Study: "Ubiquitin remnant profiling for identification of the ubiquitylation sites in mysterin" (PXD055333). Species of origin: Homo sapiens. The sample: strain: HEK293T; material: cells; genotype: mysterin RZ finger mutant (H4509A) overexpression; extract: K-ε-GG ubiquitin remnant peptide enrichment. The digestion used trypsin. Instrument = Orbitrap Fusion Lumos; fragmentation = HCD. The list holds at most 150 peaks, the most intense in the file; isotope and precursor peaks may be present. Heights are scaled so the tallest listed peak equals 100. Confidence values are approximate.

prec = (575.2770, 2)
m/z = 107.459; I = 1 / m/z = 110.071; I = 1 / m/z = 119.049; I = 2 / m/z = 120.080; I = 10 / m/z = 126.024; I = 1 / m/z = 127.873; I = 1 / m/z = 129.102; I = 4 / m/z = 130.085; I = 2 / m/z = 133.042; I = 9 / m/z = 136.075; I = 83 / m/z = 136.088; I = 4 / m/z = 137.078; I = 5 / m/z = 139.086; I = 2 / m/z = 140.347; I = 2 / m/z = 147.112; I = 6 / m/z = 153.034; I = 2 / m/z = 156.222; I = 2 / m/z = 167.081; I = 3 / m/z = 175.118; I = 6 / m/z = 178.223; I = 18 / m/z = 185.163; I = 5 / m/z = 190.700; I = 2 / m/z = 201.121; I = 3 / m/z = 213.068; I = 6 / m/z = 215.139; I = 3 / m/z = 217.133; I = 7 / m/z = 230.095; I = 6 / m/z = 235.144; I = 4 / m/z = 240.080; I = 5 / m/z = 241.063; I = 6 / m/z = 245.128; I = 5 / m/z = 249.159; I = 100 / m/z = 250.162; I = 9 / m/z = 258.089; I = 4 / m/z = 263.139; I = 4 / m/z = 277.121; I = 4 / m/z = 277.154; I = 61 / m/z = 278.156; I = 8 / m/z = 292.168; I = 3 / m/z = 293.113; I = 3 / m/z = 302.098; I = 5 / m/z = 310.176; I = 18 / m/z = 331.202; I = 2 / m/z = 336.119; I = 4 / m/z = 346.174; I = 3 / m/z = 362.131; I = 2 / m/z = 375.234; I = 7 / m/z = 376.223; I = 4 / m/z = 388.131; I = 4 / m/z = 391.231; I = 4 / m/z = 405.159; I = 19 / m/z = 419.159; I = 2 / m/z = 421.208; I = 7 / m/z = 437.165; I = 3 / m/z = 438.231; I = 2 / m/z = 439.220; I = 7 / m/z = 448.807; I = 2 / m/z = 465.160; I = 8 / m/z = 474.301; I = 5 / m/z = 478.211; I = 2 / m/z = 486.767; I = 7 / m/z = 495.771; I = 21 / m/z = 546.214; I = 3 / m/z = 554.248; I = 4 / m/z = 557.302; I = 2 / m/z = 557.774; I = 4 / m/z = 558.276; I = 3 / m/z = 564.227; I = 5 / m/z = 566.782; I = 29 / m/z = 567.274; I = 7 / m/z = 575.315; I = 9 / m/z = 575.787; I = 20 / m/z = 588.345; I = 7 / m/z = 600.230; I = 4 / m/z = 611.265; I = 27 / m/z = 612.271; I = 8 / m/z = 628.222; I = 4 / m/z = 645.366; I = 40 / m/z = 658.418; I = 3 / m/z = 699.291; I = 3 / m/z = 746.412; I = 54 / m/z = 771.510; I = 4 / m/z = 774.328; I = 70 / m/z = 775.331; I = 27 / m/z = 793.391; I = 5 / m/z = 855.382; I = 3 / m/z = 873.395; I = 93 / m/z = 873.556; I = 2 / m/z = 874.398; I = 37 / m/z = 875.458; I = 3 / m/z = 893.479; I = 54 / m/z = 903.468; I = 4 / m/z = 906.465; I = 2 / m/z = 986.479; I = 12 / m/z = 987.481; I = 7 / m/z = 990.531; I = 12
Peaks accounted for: 147.112: y1, 310.176: y2, 439.220: y3, 554.248: y4, 611.265: y5, 774.328: y6, 873.395: y7, 986.479: y8, 277.154: b2, 376.223: b3, 129.102: y1-H2O, 130.085: y1-NH3, 421.208: y3-H2O, 855.382: y7-H2O, 249.159: a2, 235.144: VY-CO internal, 263.139: VY internal, 293.113: EY internal, 302.098: GDE internal, 336.119: YGD internal, 465.160: YGDE internal, 136.075: imm. Y, 137.078: imm. Y+i, 250.162: a2+i, 278.156: b2+i, 612.271: y5+i, 775.331: y6+i, 874.398: y7+i, 987.481: y8+i
Proposed peptide: YLVYGDEYK, confident
Modifications: none; Theoretical neutral mass: 1148.5390 Da; Matched intensity: 56%; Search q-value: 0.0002; Protein match: E3 ubiquitin-protein ligase RNF213 (RNF213, Q63HN8); Taxon: Homo sapiens; Precursor neutral mass: 1148.539 Da; Residues whose order the peaks leave open: none
Looks chimeric with: C[Carbamidomethyl]PFTGNVSIR, charge 2, m/z 575.79; its peaks: 175.118: y1, 258.089: b2, 375.234: y3, 405.159: b3, 474.301: y4, 588.345: y5, 645.366: y6, 746.412: y7, 893.479: y8, 990.531: y9